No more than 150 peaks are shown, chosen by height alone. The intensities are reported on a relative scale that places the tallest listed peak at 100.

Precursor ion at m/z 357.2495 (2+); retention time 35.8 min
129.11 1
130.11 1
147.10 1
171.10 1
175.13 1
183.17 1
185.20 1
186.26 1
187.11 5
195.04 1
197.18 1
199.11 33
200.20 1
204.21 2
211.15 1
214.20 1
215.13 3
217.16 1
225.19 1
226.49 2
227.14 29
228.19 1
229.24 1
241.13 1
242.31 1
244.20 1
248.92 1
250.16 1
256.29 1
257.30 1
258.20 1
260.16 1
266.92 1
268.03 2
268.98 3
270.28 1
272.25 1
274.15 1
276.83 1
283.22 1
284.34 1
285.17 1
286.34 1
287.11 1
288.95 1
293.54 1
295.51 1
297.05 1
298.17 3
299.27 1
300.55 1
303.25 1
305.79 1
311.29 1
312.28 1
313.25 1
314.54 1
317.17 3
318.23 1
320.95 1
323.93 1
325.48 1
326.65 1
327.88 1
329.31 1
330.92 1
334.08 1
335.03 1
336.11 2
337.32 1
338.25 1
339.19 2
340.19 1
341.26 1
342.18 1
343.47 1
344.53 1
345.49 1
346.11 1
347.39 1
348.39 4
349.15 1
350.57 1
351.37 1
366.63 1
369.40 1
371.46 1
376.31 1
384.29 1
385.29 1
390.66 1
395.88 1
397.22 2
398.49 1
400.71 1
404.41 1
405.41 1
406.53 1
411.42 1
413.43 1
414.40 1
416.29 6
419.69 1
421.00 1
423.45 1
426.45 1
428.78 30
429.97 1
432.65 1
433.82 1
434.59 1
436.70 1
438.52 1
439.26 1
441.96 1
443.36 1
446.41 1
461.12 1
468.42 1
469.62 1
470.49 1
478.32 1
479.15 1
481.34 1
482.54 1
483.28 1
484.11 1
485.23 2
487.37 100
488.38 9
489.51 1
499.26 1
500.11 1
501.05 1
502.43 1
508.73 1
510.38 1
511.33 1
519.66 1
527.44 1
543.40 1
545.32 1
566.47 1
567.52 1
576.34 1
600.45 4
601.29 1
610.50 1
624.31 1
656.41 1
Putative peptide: LIAVIGK (confident)
Mods: none
Molecular formula: C34H64N8O8
Share of listed intensity explained: 66%
Cleavages seen: 4 of 6
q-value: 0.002
Neutral mass: 712.484 Da
Residues the ladder does not order: I5-K7
Ions assigned:
y3	317.17
y4	416.29
y5	487.37
y6	600.45
b2	227.14
b3	298.17
b4	397.22
y2-NH3	187.11
a2	199.11
precursor-H2O++	348.39
y5 M+1	488.38
y6 M+1	601.29

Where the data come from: Synthetic consortia of gut-derived bacteria were grown as single cultures, pairwise cultures and four-member communities in YCFA medium with wheat straw fiber or fructose as the carbon source. Proteomes of cell pellets and supernatants were profiled to test how community partners, versus carbon source, shape each species' protein abundance and functional overlap. The sample: medium: YCFA medium. Proteins were proteolysed with trypsin. The fragmentation method was CID. Fragments were measured at unit resolution, so match them within 0.5 m/z.